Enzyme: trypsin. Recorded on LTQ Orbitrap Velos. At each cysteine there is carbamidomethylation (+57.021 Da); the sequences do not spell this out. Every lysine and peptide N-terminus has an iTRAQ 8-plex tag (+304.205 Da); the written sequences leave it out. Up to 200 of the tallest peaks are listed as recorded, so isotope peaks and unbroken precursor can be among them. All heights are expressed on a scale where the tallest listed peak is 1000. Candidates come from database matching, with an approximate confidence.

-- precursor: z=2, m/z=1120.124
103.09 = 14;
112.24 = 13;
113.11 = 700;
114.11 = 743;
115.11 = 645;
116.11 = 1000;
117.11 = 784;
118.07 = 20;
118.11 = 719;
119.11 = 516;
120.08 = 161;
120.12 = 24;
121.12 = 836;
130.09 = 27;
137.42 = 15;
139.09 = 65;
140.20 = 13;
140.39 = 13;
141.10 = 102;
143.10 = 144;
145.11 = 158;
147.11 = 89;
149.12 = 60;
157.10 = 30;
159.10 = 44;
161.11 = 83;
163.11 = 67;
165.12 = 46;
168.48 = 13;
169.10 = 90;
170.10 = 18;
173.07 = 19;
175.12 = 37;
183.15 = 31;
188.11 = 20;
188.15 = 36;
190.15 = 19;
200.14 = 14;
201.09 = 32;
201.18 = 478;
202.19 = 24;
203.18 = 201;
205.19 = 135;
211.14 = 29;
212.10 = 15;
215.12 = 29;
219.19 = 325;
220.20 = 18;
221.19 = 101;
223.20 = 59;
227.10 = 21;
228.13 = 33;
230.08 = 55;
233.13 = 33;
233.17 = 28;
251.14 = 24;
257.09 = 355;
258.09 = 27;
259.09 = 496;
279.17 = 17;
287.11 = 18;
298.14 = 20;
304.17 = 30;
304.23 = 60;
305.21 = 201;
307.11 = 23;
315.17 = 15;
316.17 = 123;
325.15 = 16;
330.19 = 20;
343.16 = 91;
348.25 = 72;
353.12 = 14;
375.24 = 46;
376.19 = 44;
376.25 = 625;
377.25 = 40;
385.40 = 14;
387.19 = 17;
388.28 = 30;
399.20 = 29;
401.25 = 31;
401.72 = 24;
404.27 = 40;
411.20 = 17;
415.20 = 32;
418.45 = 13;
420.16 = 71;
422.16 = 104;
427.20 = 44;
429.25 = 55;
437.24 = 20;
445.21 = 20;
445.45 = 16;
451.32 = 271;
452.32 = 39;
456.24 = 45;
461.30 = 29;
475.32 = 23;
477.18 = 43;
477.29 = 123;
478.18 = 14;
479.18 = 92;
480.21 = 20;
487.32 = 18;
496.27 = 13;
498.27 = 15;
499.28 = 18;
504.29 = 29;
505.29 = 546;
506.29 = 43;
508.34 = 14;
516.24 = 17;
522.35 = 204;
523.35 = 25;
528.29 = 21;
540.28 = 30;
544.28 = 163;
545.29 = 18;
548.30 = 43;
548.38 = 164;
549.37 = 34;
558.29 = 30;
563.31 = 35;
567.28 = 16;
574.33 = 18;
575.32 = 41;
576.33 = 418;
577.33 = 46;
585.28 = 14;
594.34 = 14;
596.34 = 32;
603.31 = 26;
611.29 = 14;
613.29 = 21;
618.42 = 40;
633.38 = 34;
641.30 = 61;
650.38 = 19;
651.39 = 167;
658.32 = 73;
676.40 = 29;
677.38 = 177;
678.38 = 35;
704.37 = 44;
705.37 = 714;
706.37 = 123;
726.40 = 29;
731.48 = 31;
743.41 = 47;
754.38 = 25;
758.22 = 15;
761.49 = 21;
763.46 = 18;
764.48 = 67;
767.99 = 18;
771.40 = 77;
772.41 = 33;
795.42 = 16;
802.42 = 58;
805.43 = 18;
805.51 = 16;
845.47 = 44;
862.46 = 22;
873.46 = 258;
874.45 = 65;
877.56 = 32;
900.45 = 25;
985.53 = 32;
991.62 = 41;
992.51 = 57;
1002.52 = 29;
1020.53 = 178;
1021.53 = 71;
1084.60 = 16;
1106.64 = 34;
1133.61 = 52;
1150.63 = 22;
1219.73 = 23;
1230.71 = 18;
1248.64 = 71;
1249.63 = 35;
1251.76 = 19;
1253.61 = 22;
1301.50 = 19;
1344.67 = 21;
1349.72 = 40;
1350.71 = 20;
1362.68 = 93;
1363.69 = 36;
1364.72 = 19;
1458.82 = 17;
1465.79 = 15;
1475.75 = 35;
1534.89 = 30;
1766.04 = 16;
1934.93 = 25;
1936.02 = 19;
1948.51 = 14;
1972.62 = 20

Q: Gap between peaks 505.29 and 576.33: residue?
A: They sit 71.04 apart, and that matches alanine (A) (residue mass 71.04).

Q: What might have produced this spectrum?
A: AEAEPAFLDNLIEAK (confidence 99%)

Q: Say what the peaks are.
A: 113.11 is reporter, 114.11 is reporter, 115.11 is reporter, 116.11 is reporter, 117.11 is reporter, 118.11 is reporter, 119.11 is reporter, 120.12 is reporter, 121.12 is reporter, 141.10 is int(PA-CO), 169.10 is int(PA), 170.10 is int(PA) 13C, 200.14 is int(NL-CO), 201.09 is int(EA), 227.10 is int(EP), 228.13 is int(NL), 230.08 is int(DN), 298.14 is int(AEP), 305.21 is cleaved tag, 316.17 is int(PAF), 343.16 is int(LDN), 348.25 is a1, 376.25 is b1, 377.25 is b1 13C, 429.25 is int(PAFL), 451.32 is y1, 452.32 is y1 13C, 456.24 is int(LDNL), 477.29 is a2, 505.29 is b2, 506.29 is b2 13C, 522.35 is y2, 523.35 is y2 13C, 544.28 is int(PAFLD), 576.33 is b3, 577.33 is b3 13C, 633.38 is y3-H2O, 651.39 is y3, 658.32 is int(PAFLDN), 677.38 is a4, 678.38 is a4 13C, 705.37 is b4, 706.37 is b4 13C, 764.48 is y4, 802.42 is b5, 845.47 is a6, 873.46 is b6, 877.56 is y5, 1002.52 is b7-H2O, 1020.53 is b7, 1021.53 is b7 13C, 1106.64 is y7, 1133.61 is b8, 1219.73 is y8, 1248.64 is b9, 1344.67 is b10-H2O, 1362.68 is b10, 1475.75 is b11, 1534.89 is y11

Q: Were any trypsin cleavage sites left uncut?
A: There are none.